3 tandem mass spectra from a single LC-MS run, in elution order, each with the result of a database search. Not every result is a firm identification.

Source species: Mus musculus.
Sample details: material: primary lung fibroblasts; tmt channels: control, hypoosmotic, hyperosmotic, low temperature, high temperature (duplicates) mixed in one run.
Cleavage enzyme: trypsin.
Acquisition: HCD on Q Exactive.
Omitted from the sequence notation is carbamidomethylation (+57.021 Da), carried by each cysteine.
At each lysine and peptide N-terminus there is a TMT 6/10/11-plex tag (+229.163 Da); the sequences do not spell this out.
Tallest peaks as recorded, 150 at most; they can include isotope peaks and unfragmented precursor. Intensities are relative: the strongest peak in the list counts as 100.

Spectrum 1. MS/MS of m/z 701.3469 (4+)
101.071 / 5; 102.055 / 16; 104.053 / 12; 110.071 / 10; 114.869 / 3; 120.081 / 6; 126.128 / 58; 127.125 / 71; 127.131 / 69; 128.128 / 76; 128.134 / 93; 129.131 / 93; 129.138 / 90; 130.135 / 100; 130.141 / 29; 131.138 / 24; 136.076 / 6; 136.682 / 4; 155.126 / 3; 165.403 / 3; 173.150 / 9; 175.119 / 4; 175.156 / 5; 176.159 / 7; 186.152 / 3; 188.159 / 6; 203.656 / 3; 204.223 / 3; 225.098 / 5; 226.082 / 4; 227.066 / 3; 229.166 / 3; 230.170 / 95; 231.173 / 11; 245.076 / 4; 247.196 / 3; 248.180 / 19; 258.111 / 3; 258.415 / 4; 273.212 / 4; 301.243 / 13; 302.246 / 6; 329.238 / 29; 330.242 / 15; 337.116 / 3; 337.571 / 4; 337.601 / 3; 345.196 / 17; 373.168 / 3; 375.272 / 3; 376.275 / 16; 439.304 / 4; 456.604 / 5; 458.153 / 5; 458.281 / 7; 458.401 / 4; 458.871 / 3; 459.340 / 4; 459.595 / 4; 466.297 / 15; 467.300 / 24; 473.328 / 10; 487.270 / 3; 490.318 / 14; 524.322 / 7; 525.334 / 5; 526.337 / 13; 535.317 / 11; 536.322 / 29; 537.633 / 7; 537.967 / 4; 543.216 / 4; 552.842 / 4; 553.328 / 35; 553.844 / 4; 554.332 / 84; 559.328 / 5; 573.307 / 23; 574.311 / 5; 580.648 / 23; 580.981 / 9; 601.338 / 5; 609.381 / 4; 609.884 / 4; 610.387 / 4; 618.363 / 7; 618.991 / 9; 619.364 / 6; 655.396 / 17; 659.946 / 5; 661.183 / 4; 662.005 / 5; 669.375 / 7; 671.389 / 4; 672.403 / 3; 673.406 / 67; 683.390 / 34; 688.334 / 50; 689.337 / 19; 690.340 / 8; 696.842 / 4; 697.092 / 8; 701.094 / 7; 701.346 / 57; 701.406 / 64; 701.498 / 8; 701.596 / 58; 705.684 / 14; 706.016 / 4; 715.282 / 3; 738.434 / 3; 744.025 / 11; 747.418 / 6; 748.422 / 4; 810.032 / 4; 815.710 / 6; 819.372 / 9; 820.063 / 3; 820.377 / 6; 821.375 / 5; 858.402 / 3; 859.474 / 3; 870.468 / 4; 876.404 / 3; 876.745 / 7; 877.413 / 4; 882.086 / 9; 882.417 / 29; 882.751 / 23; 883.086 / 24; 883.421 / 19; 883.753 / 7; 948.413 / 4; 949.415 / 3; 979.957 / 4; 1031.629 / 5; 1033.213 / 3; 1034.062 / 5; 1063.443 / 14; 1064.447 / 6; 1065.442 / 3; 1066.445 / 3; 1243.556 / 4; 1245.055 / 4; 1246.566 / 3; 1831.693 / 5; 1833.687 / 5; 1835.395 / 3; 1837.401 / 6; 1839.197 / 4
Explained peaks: none
Peptide candidates: unassigned

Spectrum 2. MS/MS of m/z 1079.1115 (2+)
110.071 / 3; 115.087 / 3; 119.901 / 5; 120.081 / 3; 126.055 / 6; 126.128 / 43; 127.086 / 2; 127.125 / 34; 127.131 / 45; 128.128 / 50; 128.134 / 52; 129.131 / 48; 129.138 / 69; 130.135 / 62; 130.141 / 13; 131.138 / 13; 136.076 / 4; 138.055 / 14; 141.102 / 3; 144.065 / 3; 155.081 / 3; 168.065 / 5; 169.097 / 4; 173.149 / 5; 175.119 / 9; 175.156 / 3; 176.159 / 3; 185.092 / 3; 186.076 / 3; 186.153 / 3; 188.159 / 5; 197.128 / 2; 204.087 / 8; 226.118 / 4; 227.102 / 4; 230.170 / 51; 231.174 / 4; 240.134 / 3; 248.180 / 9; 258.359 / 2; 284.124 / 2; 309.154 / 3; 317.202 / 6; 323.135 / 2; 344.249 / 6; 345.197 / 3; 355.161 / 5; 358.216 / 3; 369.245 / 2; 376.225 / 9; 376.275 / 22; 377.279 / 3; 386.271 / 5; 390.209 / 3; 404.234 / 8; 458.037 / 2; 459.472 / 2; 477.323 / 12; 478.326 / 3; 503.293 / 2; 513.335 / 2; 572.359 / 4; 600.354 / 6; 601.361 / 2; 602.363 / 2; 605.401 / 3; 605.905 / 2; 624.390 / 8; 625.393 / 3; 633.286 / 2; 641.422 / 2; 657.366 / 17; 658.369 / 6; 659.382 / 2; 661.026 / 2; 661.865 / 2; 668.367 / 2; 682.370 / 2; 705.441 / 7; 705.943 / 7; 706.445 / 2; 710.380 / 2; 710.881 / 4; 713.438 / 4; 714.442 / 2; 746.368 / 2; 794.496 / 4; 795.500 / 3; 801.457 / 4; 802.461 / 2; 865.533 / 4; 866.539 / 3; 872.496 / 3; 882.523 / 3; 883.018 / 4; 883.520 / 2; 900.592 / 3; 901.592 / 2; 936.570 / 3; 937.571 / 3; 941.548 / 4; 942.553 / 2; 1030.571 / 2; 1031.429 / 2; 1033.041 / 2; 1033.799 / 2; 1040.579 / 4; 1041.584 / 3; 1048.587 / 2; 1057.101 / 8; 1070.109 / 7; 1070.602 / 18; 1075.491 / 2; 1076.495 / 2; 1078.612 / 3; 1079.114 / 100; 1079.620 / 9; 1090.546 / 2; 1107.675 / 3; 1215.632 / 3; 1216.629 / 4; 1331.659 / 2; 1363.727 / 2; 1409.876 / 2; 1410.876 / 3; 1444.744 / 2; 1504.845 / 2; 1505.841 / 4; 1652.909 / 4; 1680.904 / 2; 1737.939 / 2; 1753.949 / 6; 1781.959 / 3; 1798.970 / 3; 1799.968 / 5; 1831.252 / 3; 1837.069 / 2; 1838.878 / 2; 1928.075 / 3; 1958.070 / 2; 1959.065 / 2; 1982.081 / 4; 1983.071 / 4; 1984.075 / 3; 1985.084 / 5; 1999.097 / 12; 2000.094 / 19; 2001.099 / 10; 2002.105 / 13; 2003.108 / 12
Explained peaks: 376.275 -> y1; 477.323 -> y2; 624.390 -> y3; 794.496 -> y5; 865.533 -> y6; 936.570 -> y7; 386.271 -> b1; 710.380 -> b12^2; 668.367 -> b4-NH3; 1090.546 -> b8-NH3; 1070.109 -> precursor-NH3^2; 1078.612 -> precursor^2; 120.081 -> imm. F; 136.076 -> imm. Y; 230.170 -> tag ion; 126.128 -> reporter ion; 127.125 -> reporter ion; 127.131 -> reporter ion; 128.128 -> reporter ion; 128.134 -> reporter ion; 129.131 -> reporter ion; 129.138 -> reporter ion; 130.135 -> reporter ion; 130.141 -> reporter ion; 131.138 -> reporter ion; 231.174 -> tag ion isotope; 377.279 -> y1 isotope; 478.326 -> y2 isotope; 625.393 -> y3 isotope; 710.881 -> b12^2 isotope; 795.500 -> y5 isotope; 866.539 -> y6 isotope; 937.571 -> y7 isotope; 1070.602 -> precursor-NH3^2 isotope; 1079.114 -> precursor^2 isotope; 1079.620 -> precursor^2 2nd isotope
Peptide candidates: {"RANNTTYGLAAGLFTK as its M+1 isotope": 0.80}

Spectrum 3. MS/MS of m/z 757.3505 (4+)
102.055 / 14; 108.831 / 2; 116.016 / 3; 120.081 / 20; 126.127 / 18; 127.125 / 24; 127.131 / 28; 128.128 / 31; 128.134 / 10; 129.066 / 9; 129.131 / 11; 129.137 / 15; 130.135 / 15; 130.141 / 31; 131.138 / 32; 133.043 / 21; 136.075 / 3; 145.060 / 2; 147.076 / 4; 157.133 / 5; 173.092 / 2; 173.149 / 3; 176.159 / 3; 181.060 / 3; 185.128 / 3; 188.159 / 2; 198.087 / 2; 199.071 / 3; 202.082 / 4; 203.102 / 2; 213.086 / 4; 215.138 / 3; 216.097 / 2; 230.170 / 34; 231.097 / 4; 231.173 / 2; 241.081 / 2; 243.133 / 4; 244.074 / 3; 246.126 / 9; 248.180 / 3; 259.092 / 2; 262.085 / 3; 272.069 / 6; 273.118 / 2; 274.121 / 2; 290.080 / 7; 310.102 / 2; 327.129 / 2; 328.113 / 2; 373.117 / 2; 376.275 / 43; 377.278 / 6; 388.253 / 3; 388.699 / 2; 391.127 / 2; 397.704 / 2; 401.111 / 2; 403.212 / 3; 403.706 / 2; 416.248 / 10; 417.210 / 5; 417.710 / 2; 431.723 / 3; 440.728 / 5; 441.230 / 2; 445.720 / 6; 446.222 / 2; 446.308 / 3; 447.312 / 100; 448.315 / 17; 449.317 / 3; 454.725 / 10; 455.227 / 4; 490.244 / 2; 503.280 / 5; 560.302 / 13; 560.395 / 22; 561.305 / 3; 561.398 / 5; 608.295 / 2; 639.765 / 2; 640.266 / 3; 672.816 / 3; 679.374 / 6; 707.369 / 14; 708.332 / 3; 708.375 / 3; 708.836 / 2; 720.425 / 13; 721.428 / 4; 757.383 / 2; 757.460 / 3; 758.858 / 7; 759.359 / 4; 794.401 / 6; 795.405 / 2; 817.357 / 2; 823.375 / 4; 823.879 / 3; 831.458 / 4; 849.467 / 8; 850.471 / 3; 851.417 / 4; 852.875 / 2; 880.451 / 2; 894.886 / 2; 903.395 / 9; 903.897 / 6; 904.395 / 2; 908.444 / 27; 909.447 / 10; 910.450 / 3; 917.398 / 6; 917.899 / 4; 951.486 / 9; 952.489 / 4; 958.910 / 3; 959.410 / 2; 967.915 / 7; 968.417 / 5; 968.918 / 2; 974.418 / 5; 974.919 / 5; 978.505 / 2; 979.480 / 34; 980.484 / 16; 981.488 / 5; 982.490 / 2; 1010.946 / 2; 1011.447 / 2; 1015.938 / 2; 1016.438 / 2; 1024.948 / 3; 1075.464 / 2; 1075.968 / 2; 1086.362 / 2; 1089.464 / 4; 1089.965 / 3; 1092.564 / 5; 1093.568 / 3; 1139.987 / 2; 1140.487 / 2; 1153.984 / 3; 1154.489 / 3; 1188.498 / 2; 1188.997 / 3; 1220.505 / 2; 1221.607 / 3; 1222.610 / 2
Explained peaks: none
Peptide candidates: unidentified